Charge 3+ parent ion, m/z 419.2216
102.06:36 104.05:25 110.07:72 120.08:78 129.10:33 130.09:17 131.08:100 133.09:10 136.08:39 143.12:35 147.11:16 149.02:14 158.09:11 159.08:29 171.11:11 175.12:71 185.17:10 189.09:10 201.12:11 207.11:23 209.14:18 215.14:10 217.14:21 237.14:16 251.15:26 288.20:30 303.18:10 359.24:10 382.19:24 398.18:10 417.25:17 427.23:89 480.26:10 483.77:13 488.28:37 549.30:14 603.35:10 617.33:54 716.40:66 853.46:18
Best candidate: SAMLHVEALER
P(correct): 0.99
Modified residues: none; Chemical formula: C53H90N16O17S; Mass error: +3.1 ppm; Share of listed intensity explained: 64%; Bond coverage: 8 of 10; From protein: Pentatricopeptide repeat-containing protein 1, mitochondrial (PTCD1, O75127); Measured neutral mass: 1254.643 Da; Stretches of unproven order: S1-A2, L9-E10
Fragment assignments:
| m/z | ion |
|---|---|
| 175.12 | y(1) |
| 417.25 | y(3) |
| 488.28 | y(4) |
| 617.33 | y(5) |
| 716.40 | y(6) |
| 853.46 | y(7) |
| 427.23 | y(7)²⁺ |
| 483.77 | y(8)²⁺ |
| 549.30 | y(9)²⁺ |
| 159.08 | b(2) |
| 158.09 | y(1)-NH3 |
| 131.08 | a(2) |
| 209.14 | HV-CO internal |
| 237.14 | HV internal |
| 251.15 | LH internal |
| 382.19 | MLH internal |
| 102.06 | imm(E) |
| 104.05 | imm(M) |
| 110.07 | imm(H) |

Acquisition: The sample was sourced from Homo sapiens. Sample details: material: colorectal tissue, microdissected cells (FFPE); clinical group: adenoma. Fragmented by HCD.